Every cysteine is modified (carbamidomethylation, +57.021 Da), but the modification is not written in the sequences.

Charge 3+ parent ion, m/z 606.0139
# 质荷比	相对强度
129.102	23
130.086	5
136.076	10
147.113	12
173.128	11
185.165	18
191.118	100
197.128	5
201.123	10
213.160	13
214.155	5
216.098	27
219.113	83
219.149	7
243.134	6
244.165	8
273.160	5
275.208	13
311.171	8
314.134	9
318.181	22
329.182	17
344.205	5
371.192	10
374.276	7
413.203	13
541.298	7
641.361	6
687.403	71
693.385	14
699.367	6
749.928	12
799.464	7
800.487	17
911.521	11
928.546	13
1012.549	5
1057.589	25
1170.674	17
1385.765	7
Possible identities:
1. AFVLSQLEQLPSEVKK (very high)
Chemical formula: C83H138N20O25; Calculated mass: 1815.0142 Da; Precursor error: +3.1 ppm; Matched intensity: 92%; Source protein: nicotinate phosphoribosyltransferase (pncB, B5Y9D9); Residues: 365-380; Stretches of unproven order: A1-F2, S5-Q6, P11-E13
Identified fragments: 129.102 y_1-H2O; 130.086 y_1-NH3; 147.113 y_1; 173.128 int(LS-CO); 185.165 int(VL-CO); 191.118 a_2; 201.123 int(LS); 213.160 int(VL); 216.098 int(SQ); 219.113 b_2; 243.134 int(LE); 275.208 y_2; 311.171 int(LSQ-H2O); 314.134 int(PSE); 318.181 b_3; 329.182 int(LSQ); 344.205 y_6^2; 371.192 int(QLE); 374.276 y_3; 413.203 int(PSEV); 541.298 int(PSEVK); 641.361 y_11-NH3^2; 687.403 y_6; 693.385 y_12^2; 749.928 y_13^2; 799.464 y_14^2; 800.487 y_7; 911.521 y_8-NH3; 928.546 y_8; 1057.589 y_9; 1170.674 y_10; 1385.765 y_12

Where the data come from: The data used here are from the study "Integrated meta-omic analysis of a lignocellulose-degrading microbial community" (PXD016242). Experimental condition: organism: SEM1b microbial consortium (Ruminiclostridium thermocellum, Coprothermobacter proteolyticus, Methanothermobacter thermautotrophicus and others); material: cells from culture; medium: spruce cellulose medium; time: 23 h. Digestion enzyme: trypsin. Acquisition details: instrument Q Exactive, fragmentation HCD.